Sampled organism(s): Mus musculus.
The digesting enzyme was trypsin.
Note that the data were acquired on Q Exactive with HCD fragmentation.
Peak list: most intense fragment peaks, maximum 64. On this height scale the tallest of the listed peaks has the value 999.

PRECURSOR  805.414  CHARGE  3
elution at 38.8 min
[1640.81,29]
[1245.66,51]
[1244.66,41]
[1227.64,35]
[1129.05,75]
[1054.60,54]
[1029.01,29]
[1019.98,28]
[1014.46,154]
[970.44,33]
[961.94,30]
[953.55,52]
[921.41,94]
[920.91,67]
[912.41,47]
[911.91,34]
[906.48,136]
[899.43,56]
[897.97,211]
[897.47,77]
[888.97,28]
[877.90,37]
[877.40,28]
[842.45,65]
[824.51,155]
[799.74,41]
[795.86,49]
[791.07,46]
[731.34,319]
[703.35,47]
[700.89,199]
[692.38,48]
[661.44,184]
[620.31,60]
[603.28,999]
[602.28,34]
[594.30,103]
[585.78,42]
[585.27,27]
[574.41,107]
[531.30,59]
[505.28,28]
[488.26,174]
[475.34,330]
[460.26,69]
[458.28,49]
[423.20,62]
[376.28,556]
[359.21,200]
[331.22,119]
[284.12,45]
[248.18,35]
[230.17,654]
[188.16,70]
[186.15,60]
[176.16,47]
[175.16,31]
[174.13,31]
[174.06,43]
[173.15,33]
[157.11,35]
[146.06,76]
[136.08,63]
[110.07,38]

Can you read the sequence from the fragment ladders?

Precursor neutral mass is 2413.220 Da (m/z 805.414, charge state 3+).

Starting from water plus a proton (19.018), the y series reads from the C-terminus:
y1 376.28: +357.26 = K(+229.16)
y2 475.34: +99.06 = V
y3 574.41: +99.07 = V
y4 661.44: +87.03 = S
y5 824.51: +163.07 = Y
y6 953.55: +129.04 = E
y7 1054.60: +101.05 = T
y8 1244.66: +190.06 = W(+3.99)
Subtracting the last y ion from MH+: 1169.57 = a gap that this step does not resolve

b ions read from the N-terminal end; the starting point is a proton (1.007):
b1 359.21: +358.20 = E with the terminal +229.16
b2 488.26: +129.05 = E
b3 603.28: +115.02 = D
b4 731.34: +128.06 = Q
b6 899.43: +168.09 = a mass that would fit A + P
b7 1014.46: +115.03 = D

Across the two ladders, b 1014.46 to the complement of y 1244.66: 156.11 = R

Reading, N- to C-terminus: [TMT6plex]-EEDQ<168.09>DRW[Trp->Kynurenin]TEYSVVK[TMT6plex] (unresolved stretches are given as masses).

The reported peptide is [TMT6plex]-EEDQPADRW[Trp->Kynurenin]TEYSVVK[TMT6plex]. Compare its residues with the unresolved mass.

PA accounts for the 168.09 gap (calc. 168.090).
Calculated mass 2413.217 Da; observed 2413.220 Da.

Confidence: 0.90
Labelled peaks: imm Y at 136.08, whole tag at 230.17, PAD internal at 284.12, a1 at 331.22, b1 at 359.21, y1 at 376.28, a2 at 460.26, y2 at 475.34, b2 at 488.26, y3 at 574.41, b3-18 at 585.27, b8^2+ at 585.78, b3 at 603.28, y4 at 661.44, y9-17^2+ at 692.38, y9^2+ at 700.89, a4 at 703.35, b4 at 731.34, b11^2+ at 795.86, precursor-17^3+ at 799.74, y5 at 824.51, y12^2+ at 842.45, b12^2+ at 877.40, b12^2+ iso1 at 877.90, y13-18^2+ at 897.47, y13-17^2+ at 897.97, b6 at 899.43, y13^2+ at 906.48, b13-18^2+ at 911.91, b13-17^2+ at 912.41, b13^2+ at 920.91, b13^2+ iso1 at 921.41, y6 at 953.55, b14-17^2+ at 961.94, b14^2+ at 970.44, b7 at 1014.46, b15^2+ at 1019.98, y7 at 1054.60, y8-17 at 1227.64, y8 at 1244.66, y8 iso1 at 1245.66